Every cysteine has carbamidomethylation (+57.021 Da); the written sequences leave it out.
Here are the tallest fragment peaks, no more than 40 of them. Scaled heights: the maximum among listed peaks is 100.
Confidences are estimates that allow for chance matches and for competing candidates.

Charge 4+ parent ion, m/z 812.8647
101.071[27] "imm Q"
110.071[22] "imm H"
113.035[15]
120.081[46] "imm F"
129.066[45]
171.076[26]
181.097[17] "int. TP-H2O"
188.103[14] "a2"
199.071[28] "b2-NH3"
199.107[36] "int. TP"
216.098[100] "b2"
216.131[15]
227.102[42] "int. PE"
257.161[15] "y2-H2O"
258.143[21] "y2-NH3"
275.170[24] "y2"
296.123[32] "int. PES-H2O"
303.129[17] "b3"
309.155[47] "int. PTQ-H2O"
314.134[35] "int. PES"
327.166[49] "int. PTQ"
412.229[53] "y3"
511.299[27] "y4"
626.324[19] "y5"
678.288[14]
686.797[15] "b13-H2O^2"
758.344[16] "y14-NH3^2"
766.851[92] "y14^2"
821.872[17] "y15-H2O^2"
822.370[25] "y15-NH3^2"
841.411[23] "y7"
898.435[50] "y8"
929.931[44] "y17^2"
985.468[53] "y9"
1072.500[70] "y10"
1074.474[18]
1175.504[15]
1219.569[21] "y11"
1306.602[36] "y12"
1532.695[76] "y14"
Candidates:
- TNSDSALHQSTM[Oxidation]TPTQPESFSSGSQDVHQK, fairly confident, 90%
PTMs: oxidation on M12; Calculated monoisotopic mass: 3247.4324 Da; Matched intensity: 89%; Protein: CREB-regulated transcription coactivator 1 (CRTC1, Q6UUV9); Residues: 149-178; Protein's organism: Homo sapiens; Measured neutral mass: 3247.430 Da; Stretches of unproven order: T1-N2, D4-T13, P14-Q16, P17-E18, S24-Q25, Q29-K30

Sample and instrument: The sample was prepared from Homo sapiens. Digest: trypsin. The measurements used Q Exactive Plus as the mass spectrometer and HCD for fragmentation.